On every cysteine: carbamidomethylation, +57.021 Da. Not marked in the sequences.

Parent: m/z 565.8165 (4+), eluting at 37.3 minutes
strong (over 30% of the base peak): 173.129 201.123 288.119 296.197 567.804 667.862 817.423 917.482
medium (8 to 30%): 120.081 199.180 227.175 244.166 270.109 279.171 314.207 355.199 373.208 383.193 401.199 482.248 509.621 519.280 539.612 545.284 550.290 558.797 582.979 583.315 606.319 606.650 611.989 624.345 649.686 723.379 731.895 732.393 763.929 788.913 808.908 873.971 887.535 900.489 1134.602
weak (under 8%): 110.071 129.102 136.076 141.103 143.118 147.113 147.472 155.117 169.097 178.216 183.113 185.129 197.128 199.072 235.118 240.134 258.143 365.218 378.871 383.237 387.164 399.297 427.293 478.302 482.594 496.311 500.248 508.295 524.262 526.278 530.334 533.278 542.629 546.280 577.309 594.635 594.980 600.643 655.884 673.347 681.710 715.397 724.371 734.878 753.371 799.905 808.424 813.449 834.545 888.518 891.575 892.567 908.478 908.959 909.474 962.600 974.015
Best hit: LSLLSLGNQSLPHSSPRPASAK, very strong
Modified residues: none
Formula: C98H166N30O31
Share of listed intensity explained: 70%
Backbone bonds with an ion: 14 of 21
Measured neutral mass: 2259.237 Da
Order not fixed by the main ion series: L1-S2, S14-S20
Peak annotations: y11++ at 567.804; y16++ at 817.423; a2+ at 173.129; y13++ at 667.862; b2+ at 201.123; b3-H2O+ at 296.197; y18++ at 917.482; y17+++ M+1 at 583.315; b3+ at 314.207; internal-LL-CO at 199.180; y11+ at 1134.602; y18+++ at 611.989; y12++ at 624.345; y17+++ at 582.979; y16+++ at 545.284; y17++ at 873.971; y14++ M+1 at 732.393; y14-NH3++ at 723.379; y16-NH3++ at 808.908; y15++ at 788.913; y7-NH3++ at 355.199; y14++ at 731.895; y9+ at 900.489; internal-LL at 227.175; y10++ at 519.280; y11-H2O++ at 558.797; y19+++ at 649.686; imm. H at 110.071; internal-PA at 169.097; y19++ at 974.015; y16-H2O++ at 808.424; y1-H2O+ at 129.102; y15+++ at 526.278; b5-H2O+ at 496.311; b2-H2O+ at 183.113; internal-SLG-H2O at 240.134; internal-PA-CO at 141.103; y11+++ at 378.871; y1+ at 147.113; b4+ at 427.293; b14-H2O++ at 715.397; internal-PH at 235.118; internal-SLG at 258.143; a4+ at 399.297; y18-H2O++ at 908.478; internal-GNQS at 387.164; b20+++ at 681.710

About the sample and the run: Recorded for this sample: run type: standard; material: synthetic tryptic peptide pool. The instrument in this experiment was Orbitrap Fusion ETD; ions were fragmented by HCD. Material: synthetic peptides.